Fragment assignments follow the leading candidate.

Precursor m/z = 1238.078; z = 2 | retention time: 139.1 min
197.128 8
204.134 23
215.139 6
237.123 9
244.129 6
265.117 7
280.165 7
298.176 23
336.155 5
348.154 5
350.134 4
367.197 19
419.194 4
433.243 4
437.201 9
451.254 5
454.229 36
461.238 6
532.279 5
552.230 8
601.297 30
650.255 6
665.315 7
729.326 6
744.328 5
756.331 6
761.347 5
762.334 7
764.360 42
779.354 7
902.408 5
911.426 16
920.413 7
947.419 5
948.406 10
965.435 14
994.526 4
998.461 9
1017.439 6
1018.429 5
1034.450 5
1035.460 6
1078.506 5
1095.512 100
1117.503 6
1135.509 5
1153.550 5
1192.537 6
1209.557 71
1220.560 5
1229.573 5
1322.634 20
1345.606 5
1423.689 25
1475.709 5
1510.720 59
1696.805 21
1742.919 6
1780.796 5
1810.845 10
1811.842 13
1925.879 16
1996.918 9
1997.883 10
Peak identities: 204.134: y2 +GK; 367.197: y3 +Y; 454.229: y4 +S; 601.297: y5 +F; 764.360: y6 +Y; 911.426: y7 +F; 998.461: y8 +S; 1095.512: y9 +P; 1209.557: y10 +N; 1322.634: y11 +I; 1423.689: y12 +T; 1510.720: y13 +S; 1696.805: y14 +W; 1810.845: y15 +N; 1925.879: y16 +D; 1996.918: y17 +A; 215.139: b2 +IT; 665.315: b6; 779.354: b7 +N; 965.435: b8 +W; 437.201: y4-NH3; 1192.537: y10-NH3; 197.128: b2-H2O; 298.176: b3-H2O; 461.238: b4-H2O; 532.279: b5-H2O; 761.347: b7-H2O; 762.334: b7-NH3; 947.419: b8-H2O; 948.406: b8-NH3; 1034.450: b9-H2O; 1135.509: b10-H2O; 1229.573: precursor-NH3++; 237.123: int TY-CO; 265.117: int TY; 336.155: int TYA; 350.134: int YAD; 729.326: int PSFYFS; 1035.460: b9-H2O isotope; 1811.842: y15 isotope
Peptide candidates:
  ITTYADNWSTINPSFYFSYGK, probability 99%
Matched intensity: 84%; Organism: Aquifex aeolicus; Residues whose order the peaks leave open: I1-T2, T3-Y4, G20-K21

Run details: Species: Aquifex aeolicus. The proteins were cleaved with trypsin. Instrument: Q Exactive, HCD.